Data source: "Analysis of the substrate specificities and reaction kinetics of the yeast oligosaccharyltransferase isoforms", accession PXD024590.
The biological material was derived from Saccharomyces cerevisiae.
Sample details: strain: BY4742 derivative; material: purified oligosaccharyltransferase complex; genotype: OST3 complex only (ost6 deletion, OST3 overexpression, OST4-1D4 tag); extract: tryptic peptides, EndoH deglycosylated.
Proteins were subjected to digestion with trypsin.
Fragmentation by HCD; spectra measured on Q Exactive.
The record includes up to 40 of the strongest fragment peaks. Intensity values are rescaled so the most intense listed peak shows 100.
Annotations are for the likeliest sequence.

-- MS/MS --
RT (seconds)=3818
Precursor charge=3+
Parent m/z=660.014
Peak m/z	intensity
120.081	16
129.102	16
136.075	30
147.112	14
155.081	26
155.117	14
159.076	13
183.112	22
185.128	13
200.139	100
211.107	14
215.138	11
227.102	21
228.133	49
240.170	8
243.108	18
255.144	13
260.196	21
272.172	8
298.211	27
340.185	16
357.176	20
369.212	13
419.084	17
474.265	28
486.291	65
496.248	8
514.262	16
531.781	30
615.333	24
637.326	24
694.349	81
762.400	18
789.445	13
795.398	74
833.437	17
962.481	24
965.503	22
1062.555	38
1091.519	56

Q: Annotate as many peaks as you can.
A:
- y2 +PR, 272.172
- y4 +TT, 474.265
- y5 +Y, 637.326
- y6 +G, 694.349
- y7 +T, 795.398
- y9 +GI, 965.503
- y10 +P, 1062.555
- y10^2, 531.781
- b2 +SA, 159.076
- b5 +LNQ, 514.262
- y2-NH3, 255.144
- b5-H2O, 496.248
- int(TTPG), 357.176
- int(TPGI), 369.212
- immonium Y, 136.075

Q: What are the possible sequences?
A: SALNQISTTPGITGYTTPR
Confidence: 0.99

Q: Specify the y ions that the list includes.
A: y2, y4, y5, y6, y7, y9 and y10.

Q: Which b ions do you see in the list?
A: b2 and b5.